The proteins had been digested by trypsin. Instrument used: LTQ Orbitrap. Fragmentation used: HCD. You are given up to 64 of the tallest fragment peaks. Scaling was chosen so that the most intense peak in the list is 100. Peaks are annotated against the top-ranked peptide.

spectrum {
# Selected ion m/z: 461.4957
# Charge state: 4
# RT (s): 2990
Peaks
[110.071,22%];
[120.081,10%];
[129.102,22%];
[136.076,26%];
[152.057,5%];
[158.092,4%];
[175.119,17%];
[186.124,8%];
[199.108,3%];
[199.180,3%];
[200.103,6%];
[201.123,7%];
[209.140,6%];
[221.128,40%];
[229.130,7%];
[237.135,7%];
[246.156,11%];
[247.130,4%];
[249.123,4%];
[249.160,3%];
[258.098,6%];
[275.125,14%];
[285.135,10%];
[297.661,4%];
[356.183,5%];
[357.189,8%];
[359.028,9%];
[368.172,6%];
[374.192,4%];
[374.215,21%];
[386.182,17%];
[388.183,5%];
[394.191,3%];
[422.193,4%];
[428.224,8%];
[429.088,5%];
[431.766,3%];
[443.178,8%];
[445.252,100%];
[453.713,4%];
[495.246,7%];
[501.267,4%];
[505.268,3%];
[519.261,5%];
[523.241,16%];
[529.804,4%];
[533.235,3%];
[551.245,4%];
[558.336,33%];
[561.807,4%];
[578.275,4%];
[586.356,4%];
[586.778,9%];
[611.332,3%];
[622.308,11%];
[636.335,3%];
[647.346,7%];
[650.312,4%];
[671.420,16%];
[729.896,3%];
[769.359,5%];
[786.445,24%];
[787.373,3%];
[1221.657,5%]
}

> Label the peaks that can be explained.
{"175.119": "y1", "246.156": "y2", "374.215": "y3", "445.252": "y4", "558.336": "y5", "671.420": "y6", "786.445": "y7", "529.804": "y10^2", "1221.657": "y11", "611.332": "y11^2", "249.123": "b2", "386.182": "b3", "523.241": "b4", "622.308": "b5", "586.778": "b10^2", "158.092": "y1-NH3", "229.130": "y2-NH3", "357.189": "y3-NH3", "428.224": "y4-NH3", "368.172": "b3-H2O", "221.128": "a2", "495.246": "a4", "186.124": "int(GK)", "200.103": "int(AQ)", "209.140": "int(HV-CO)", "237.135": "int(HV)", "247.130": "int(HH-CO)", "275.125": "int(HH)", "285.135": "int(FH)", "374.192": "int(HHV)", "388.183": "int(SGKD)", "422.193": "int(FHH)", "110.071": "imm H", "120.081": "imm F", "136.076": "imm Y"}

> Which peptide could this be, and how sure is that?
TFHHVYSGKDLIAQAR, probability 0.99

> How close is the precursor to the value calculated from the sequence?
That is an error of 0.0 ppm, since the calculated m/z is 461.4957.

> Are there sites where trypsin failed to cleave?
Cleavage was missed after K9, for a total of 1.